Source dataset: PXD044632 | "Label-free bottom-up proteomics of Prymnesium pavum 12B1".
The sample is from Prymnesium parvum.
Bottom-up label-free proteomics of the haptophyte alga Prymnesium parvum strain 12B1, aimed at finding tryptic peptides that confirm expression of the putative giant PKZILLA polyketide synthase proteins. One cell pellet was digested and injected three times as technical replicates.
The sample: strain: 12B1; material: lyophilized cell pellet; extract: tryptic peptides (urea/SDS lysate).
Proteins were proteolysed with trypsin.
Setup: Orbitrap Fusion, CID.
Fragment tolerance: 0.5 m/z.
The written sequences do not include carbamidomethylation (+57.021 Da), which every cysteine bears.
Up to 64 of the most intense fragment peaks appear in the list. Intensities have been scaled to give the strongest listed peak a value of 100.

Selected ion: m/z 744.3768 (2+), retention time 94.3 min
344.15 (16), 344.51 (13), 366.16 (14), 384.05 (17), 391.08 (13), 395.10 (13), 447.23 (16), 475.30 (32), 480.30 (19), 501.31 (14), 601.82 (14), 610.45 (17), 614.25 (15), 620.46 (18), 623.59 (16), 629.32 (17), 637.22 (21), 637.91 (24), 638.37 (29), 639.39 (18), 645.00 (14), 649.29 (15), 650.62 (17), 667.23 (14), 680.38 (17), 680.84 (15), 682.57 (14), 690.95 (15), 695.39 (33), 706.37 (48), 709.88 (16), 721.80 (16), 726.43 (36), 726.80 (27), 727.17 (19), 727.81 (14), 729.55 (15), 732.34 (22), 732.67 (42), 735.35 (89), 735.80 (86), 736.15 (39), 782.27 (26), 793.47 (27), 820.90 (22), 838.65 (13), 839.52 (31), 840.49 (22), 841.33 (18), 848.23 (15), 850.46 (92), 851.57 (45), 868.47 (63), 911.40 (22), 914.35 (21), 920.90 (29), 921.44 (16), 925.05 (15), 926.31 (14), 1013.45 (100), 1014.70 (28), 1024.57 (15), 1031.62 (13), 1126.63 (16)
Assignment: LTFIYGSPETGFR
Confidence: 99%
Could also be: none
Modifications: none
Mass error: -4.4 ppm
Backbone bonds with an ion: 6 of 12
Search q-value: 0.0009
Species: Prymnesium parvum
Annotation: b3-H2O 344.15 | a4 447.23 | b4 475.30 | y4 480.30 | a5 610.45 | b5 638.37 | b6 695.39 | y6 706.37 | precursor-H2O++ 735.35 | y7 793.47 | y8 850.46 | y8 isotope 851.57 | y9 1013.45 | y10 1126.63